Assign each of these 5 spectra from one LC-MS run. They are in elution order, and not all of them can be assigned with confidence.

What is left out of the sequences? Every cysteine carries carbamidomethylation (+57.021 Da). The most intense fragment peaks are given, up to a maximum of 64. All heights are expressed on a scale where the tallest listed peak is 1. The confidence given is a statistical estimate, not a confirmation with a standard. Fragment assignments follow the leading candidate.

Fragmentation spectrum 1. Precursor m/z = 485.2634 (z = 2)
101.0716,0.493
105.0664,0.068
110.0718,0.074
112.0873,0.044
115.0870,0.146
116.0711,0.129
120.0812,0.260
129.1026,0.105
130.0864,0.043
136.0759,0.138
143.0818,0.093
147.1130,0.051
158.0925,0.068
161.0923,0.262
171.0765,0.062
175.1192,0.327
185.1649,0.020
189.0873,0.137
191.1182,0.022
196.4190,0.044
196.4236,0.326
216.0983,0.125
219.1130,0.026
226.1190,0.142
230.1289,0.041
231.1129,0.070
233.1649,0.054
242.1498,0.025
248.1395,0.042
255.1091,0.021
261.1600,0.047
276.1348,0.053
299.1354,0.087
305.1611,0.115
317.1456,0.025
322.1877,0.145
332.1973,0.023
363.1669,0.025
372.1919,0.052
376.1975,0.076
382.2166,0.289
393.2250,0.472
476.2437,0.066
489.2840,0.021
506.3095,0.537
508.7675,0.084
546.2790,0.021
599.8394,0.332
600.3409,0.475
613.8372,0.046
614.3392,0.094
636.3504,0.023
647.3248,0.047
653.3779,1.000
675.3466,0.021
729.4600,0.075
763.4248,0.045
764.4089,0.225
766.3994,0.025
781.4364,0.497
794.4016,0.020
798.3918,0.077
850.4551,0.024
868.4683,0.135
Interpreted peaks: 175.1192 y1 +R, 322.1877 y2 +F, 393.2250 y3 +A, 506.3095 y4 +I, 653.3779 y5 +F, 781.4364 y6 +Q, 868.4683 y7 +S, 189.0873 b2 +TS, 317.1456 b3 +Q, 158.0925 y1-NH3, 305.1611 y2-NH3, 376.1975 y3-NH3, 489.2840 y4-NH3, 636.3504 y5-NH3, 764.4089 y6-NH3, 850.4551 y7-H2O, 171.0765 b2-H2O, 299.1354 b3-H2O, 161.0923 a2, 191.1182 internal AF-CO, 216.0983 internal SQ, 219.1130 internal AF, 233.1649 internal FI-CO, 248.1395 internal QF-CO, 261.1600 internal FI, 276.1348 internal QF, 332.1973 internal FIA, 363.1669 internal SQF, 101.0716 imm Q, 112.0873 imm R-NH3, 120.0812 imm F
Match: TSQFIAFR
P(correct): 0.99
Could also be: none
Modified residues: none
Precursor mass error: +4.4 ppm
Stretches of unproven order: none

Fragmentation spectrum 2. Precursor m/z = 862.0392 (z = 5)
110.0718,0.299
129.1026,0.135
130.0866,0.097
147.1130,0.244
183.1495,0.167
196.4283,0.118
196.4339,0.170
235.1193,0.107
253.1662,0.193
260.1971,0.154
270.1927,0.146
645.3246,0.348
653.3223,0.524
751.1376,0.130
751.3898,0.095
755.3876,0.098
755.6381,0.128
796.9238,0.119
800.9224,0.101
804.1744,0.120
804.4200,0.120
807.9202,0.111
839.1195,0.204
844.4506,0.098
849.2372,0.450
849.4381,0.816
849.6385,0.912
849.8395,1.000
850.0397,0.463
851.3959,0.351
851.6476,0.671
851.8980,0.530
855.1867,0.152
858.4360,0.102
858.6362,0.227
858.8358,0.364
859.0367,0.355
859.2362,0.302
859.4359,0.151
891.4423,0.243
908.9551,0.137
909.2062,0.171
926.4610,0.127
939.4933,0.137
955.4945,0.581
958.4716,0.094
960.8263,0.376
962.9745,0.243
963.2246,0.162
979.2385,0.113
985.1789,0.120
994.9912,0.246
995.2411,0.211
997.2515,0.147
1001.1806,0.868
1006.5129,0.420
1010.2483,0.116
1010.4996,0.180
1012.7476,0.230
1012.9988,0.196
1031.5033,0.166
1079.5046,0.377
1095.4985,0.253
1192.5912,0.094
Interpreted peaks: 147.1130 y1 +K, 260.1971 y2 +L, 891.4423 y8, 1079.5046 y10 +GM, 1192.5912 y11 +L, 645.3246 y12++ +P, 270.1927 b2 +LR, 844.4506 b21+++, 960.8263 b24+++ +YAD, 1006.5129 b25+++ +H, 129.1026 y1-H2O, 130.0866 y1-NH3, 253.1662 b2-NH3, 849.2372 precursor-CH4SO^5, 858.4360 precursor-H2O^5, 858.6362 precursor-NH3^5, 110.0718 imm H, 849.4381 precursor-CH4SO^5 M+1, 849.6385 precursor-CH4SO^5 M+2, 849.8395 precursor-CH4SO^5 M+3, 858.8358 precursor-NH3^5 M+1, 859.0367 precursor-NH3^5 M+2, 859.2362 precursor-NH3^5 M+3
Match: LRPHYPLM(ox)PTRPVPSYIQRPDYADHPLGMSESEQALK
P(correct): 0.85
Could also be: LRPHYPLMPTRPVPSYIQRPDYADHPLGM(ox)SESEQALK, 0.05
These differ only in where the modification sits.
Modified residues: oxidation on M8
Precursor mass error: +3.1 ppm
Stretches of unproven order: L1-R2, P3-D21, Y22-D24, G28-M29, S30-A35

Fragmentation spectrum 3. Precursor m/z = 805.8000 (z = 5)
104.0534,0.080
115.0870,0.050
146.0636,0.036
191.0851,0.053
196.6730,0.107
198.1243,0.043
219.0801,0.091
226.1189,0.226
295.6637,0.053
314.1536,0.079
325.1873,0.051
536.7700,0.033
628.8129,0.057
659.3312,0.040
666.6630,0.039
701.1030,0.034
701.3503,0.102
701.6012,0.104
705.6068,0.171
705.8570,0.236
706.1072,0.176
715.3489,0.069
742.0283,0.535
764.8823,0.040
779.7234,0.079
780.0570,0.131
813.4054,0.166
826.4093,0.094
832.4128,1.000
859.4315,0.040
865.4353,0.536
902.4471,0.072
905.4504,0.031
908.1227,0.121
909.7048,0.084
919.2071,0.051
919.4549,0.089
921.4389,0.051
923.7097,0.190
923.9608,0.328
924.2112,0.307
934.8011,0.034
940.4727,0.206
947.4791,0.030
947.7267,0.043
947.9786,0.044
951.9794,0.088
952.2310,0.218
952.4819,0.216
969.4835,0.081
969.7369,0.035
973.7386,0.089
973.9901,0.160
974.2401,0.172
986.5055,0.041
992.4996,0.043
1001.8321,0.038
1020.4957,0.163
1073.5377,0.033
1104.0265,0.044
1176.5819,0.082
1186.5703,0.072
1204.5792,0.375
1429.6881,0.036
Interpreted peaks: 219.0801 b2 +MS, 659.3312 b7, 919.4549 b9 +PY, 1020.4957 b10 +T, 1204.5792 b12 +PS, 1429.6881 b14 +PQ, 715.3489 b14++, 764.8823 b15++ +V, 314.1536 b3-H2O, 1186.5703 b12-H2O, 940.4727 b19-NH3++, 191.0851 a2, 992.4996 a10, 1176.5819 a12, 104.0534 imm M
Match: MSLGGGRPYTPSPQVGTIPERPGWSGTPSPQGAEM(ox)RGGR
P(correct): 0.60
Could also be: other, 0.40

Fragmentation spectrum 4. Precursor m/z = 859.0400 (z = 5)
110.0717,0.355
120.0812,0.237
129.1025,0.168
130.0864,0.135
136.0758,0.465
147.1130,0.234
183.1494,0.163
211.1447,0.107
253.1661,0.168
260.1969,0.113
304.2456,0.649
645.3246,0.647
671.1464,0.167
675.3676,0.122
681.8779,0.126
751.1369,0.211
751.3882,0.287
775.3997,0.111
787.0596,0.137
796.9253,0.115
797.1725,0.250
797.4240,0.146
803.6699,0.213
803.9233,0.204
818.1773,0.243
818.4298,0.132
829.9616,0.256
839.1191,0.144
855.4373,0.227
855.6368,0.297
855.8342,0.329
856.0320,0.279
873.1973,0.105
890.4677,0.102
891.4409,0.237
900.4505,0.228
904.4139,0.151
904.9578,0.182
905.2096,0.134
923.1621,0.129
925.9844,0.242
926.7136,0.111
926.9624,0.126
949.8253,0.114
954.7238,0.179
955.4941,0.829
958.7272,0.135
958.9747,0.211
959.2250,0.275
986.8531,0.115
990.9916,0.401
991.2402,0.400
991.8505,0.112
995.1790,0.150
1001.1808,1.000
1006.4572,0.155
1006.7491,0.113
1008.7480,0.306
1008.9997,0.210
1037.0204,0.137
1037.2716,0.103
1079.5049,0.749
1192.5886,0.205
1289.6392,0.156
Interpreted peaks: 147.1130 y1 +K, 260.1969 y2 +L, 675.3676 y6, 891.4409 y8 +SE, 1079.5049 y10 +GM, 1192.5886 y11 +L, 1289.6392 y12 +P, 645.3246 y12++, 681.8779 b11++, 839.1191 b21+++, 955.4941 b24+++ +YAD, 1001.1808 b25+++ +H, 129.1025 y1-H2O, 130.0864 y1-NH3, 253.1661 b2-NH3, 855.4373 precursor-NH3^5, 110.0717 imm H, 136.0758 imm Y, 855.6368 precursor-NH3^5 M+1, 855.8342 precursor-NH3^5 M+2, 856.0320 precursor-NH3^5 M+3
Match: LRPHYPLMPTRPVPSYIQRPDYADHPLGMSESEQALK isolated at M+1
P(correct): 0.85
Could also be: other, 0.15
Modified residues: none
Stretches of unproven order: L1-R11, P12-D21, Y22-D24, G28-M29, S30-E31, S32-A35

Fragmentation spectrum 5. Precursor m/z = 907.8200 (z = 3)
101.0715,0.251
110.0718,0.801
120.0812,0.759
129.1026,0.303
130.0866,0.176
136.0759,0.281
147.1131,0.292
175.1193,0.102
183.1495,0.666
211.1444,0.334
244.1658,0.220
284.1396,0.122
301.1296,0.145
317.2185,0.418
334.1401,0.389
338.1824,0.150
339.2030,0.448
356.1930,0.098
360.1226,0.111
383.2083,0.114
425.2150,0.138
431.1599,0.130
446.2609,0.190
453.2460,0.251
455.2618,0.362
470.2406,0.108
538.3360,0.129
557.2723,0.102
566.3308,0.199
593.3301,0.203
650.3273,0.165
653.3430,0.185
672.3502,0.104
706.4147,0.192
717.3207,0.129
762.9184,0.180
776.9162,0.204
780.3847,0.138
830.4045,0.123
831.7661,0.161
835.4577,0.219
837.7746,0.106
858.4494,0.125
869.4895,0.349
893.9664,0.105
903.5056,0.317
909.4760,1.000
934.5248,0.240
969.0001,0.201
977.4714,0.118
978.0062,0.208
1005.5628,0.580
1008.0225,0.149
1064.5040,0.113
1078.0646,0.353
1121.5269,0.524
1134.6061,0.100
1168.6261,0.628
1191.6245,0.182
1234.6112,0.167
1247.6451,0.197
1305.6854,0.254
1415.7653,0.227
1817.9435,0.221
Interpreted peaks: 147.1131 y1 +K, 317.2185 y3 +GL, 446.2609 y4 +E, 593.3301 y5 +F, 706.4147 y6 +L, 835.4577 y7 +E, 934.5248 y8 +V, 1005.5628 y9 +A, 1168.6261 y10 +Y, 1305.6854 y11 +H, 653.3430 y11++, 1817.9435 y17, 909.4760 y17++, 978.0062 y18++ +H, 1078.0646 y20++ +SL, 1134.6061 y21++ +L, 1191.6245 y22++ +N, 211.1444 b2 +PL, 339.2030 b3 +Q, 453.2460 b4 +N, 566.3308 b5 +L, 903.5056 b8 +SLH, 1415.7653 b14, 776.9162 b15++ +H, 858.4494 b16++ +Y, 893.9664 b17++ +A, 1008.0225 b19++ +VE, 129.1026 y1-H2O, 130.0866 y1-NH3, 969.0001 y18-H2O++, 183.1495 a2, 538.3360 a5, 301.1296 internal HY, 334.1401 internal FEG, 338.1824 internal SLH, 356.1930 internal LQN, 101.0715 imm Q, 110.0718 imm H, 120.0812 imm F, 136.0759 imm Y
Match: PLQNLSLHPGSSALHYAVELFEGLK isolated at M+1
P(correct): 0.90
Could also be: none
Modified residues: none
Stretches of unproven order: P1-L2, S6-L7, P9-L14, G23-L24

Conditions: Sampled organism(s): Homo sapiens. Sample details: strain: HEK293; material: cells; fraction: 12. Proteins were cut into peptides with trypsin. The technique used to fragment the peptides was HCD.